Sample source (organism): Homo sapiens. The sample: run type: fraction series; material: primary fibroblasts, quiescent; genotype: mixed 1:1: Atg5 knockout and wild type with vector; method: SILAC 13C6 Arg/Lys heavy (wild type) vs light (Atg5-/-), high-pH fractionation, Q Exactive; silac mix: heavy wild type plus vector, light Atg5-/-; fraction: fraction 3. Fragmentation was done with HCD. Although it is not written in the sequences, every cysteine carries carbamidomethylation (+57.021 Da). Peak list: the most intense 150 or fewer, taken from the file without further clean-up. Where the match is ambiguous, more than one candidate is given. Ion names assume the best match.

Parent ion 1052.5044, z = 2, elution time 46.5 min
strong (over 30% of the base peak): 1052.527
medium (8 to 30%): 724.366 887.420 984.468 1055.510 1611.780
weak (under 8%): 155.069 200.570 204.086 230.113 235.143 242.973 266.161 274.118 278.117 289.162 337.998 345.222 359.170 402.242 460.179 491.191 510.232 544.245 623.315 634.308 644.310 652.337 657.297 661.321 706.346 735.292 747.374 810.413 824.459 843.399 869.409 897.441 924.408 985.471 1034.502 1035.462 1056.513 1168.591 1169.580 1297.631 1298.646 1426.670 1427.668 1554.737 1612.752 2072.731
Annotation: 230.11 (int(TQ)); 235.14 (a2); 289.16 (y2); 402.24 (y3); 652.34 (y5); 810.41 (y7); 897.44 (y8); 984.47 (y9); 985.47 (y9 isotope); 1055.51 (y10); 1056.51 (y10 isotope); 1168.59 (y11); 1297.63 (y12); 1426.67 (y13); 1427.67 (y13 isotope); 1554.74 (y14); 1611.78 (y15)
Best candidate: YVTQGQEEIASSGTSYLNR as its M+1 isotope
ID confidence: high
Close rivals: none close
Molecular formula: C89H139N25O34; Cleavages seen: 12 of 18; Protein: Regulator of nonsense transcripts 1 (UPF1, Q92900); Position in protein: 760-778; Organism: Homo sapiens; Precursor neutral mass: 2102.994 Da (M+1 peak); Order not shown by the fragments: Y1-Q4, G13-T14, S15-Y16, N18-R19